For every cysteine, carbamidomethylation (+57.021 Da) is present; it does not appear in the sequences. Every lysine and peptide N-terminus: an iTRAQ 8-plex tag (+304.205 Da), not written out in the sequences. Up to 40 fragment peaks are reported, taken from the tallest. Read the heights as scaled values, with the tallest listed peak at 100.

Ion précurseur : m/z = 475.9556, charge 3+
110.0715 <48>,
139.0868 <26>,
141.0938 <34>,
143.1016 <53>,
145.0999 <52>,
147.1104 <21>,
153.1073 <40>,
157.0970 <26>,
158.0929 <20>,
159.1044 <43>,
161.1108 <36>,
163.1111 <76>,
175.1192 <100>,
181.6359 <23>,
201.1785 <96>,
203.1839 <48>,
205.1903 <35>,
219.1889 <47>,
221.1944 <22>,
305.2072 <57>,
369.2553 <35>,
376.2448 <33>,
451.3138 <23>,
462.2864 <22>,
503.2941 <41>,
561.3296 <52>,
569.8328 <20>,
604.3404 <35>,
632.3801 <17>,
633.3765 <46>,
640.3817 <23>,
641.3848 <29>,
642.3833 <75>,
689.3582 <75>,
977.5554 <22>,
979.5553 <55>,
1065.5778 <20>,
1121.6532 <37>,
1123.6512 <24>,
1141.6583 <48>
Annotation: 175.1192 y1, 503.2941 y4, 689.3582 y6, 369.2553 b1^2+, 462.2864 b3^2+, 569.8328 b5^2+, 158.0929 y1-17, 1121.6532 b5-17, 561.3296 b5-17^2+
Top candidate: KGESQLR
Confidence: 0.95
Other contenders: -
PTMs: only the fixed ones; Molecular formula: C47[13C]14H108N18[15N]2O18; Mass error: -7.8 ppm; Cleavages seen: 4 of 6; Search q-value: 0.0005; Observed mass: 1424.845 Da

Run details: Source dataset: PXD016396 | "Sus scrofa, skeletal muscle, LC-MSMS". organism=Sus scrofa domesticus. Conditions of this sample: run type: fraction series; strain: Duroc x Landrace x Large White crossbred; material: longissimus dorsi skeletal muscle; multiplexed diets: control (1.31% lysine), lysine deficiency (0.83% lysine), lysine rescue, pooled reference; fraction: 10. Digestion protease: trypsin. MS2 spectra: HCD, acquired on Orbitrap Fusion.